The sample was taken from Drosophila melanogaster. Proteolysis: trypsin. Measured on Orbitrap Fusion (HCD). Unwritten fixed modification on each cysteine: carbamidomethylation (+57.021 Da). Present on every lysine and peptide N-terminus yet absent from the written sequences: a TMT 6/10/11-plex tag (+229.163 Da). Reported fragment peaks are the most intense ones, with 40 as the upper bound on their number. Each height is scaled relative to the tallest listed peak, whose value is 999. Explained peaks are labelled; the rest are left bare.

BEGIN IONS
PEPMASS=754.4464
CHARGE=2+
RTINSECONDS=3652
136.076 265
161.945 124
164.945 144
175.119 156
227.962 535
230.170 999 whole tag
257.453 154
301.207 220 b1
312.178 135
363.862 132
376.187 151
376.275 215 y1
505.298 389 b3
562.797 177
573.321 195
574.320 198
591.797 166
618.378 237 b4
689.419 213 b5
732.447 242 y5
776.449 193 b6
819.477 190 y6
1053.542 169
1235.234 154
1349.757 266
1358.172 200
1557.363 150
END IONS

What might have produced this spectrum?
AFGIASPATSK (prob. 99%)

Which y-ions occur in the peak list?
y1, y5 and y6.

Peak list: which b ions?
b1, b3, b4, b5 and b6.